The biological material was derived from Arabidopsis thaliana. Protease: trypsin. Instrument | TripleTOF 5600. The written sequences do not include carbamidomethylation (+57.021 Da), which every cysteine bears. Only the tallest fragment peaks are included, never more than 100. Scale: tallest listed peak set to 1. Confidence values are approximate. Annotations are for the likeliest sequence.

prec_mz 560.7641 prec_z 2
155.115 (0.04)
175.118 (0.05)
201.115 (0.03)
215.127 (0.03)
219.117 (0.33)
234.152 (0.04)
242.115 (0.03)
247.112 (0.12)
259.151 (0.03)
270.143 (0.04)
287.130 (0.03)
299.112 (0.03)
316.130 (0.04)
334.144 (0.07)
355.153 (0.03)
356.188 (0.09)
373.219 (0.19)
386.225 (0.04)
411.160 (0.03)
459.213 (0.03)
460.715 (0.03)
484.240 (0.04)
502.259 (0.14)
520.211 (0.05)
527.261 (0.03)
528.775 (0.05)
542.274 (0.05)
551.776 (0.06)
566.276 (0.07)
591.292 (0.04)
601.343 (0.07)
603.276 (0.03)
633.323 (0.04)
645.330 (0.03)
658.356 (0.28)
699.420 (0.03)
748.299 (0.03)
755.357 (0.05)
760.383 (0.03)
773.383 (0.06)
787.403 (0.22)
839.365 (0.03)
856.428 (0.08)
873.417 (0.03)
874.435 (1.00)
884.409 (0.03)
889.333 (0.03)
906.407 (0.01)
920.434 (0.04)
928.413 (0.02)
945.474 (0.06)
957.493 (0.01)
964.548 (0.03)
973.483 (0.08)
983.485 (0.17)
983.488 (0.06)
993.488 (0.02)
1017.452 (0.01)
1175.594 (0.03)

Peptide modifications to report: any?
Yes. Present: oxidation on M1.

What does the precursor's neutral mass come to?
The neutral mass is 1119.514 Da, from (m/z − 1.00728) × 2.

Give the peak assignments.
175.118 y1 | 373.219 y3 | 502.259 y4 | 658.356 y6 | 787.403 y7 | 874.435 y8 | 973.483 y9 | 247.112 b2 | 334.144 b3 | 520.211 b5 | 356.188 y3-NH3 | 856.428 y8-H2O | 270.143 b3-CH4SO | 316.130 b3-H2O | 928.413 b9-H2O | 219.117 a2 | 528.775 p-CH4SO^2

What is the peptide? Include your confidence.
{"M[Oxidation]VSEGVEPTR": "fairly confident, 90%"}

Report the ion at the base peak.
m/z 874.435 is identified as y8, representing the last 8 residues (SEGVEPTR), charge 1+.

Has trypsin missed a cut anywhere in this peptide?
Zero.

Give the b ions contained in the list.
b2, b3 and b5.

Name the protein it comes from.
Large ribosomal subunit protein mL102 (rPPR5) (At2g37230, Q9ZUU3), residues 246 to 255; it is shared, with other genes numbering 2.